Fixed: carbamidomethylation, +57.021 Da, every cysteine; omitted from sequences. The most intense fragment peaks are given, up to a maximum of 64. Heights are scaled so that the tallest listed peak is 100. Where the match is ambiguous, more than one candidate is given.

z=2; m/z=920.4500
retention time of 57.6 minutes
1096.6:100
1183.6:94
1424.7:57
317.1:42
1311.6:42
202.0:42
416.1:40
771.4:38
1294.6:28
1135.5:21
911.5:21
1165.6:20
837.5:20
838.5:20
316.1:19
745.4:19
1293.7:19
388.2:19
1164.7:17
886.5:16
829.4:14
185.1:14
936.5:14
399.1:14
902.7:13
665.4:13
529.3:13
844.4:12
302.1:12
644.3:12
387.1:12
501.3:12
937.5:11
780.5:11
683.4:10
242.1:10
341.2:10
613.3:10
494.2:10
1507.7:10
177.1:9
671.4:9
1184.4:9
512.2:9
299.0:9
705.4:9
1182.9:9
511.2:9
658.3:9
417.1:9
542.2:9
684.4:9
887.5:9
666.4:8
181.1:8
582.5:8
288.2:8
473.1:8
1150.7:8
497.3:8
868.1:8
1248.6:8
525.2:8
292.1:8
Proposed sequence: NSDVLQSPLDSAAR[+10.0083]DEL
Confidence: very strong, 99%
Mods: a heavy SILAC label on R14; Molecular formula: C69[13C]6H124N18[15N]4O31; Share of listed intensity explained: 62%; Bond coverage: 10 of 16; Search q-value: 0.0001; From protein: Procollagen galactosyltransferase 1 (COLGALT1, Q8NBJ5); Residues whose order the peaks leave open: N1-S2, P8-L9, S11-A12, R14-L17
Marked peaks:
1096.6,y10
1183.6,y11
1424.7,y13
317.1,b3
1311.6,y12
202.0,b2
416.1,b4
771.4,y7
1294.6,y12-NH3
911.5,p-H2O++
1293.7,y12-H2O
388.2,a4
886.5,y8
185.1,b2-NH3
936.5,b9-H2O
399.1,b4-NH3
529.3,b5
501.3,a5
613.3,y5
1184.4,y11 isotope
512.2,b5-NH3
299.0,b3-H2O
511.2,b5-H2O
417.1,b4 isotope
542.2,y4
887.5,y8 isotope
525.2,y4-NH3

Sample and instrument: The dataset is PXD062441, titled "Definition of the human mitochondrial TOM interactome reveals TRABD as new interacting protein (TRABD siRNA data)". organism=Homo sapiens. Conditions of this sample: strain: HEK293 Flp-In T-REx; material: whole cell lysate; medium: SILAC DMEM high glucose with 10% dialyzed FBS; time: 72 h after siRNA transfection; silac mix: TRABD siRNA versus non-targeting siRNA. Cleaved with trypsin. MS/MS on Orbitrap Ascend, fragmentation by HCD. MS2 resolution: low (0.5 m/z tolerance).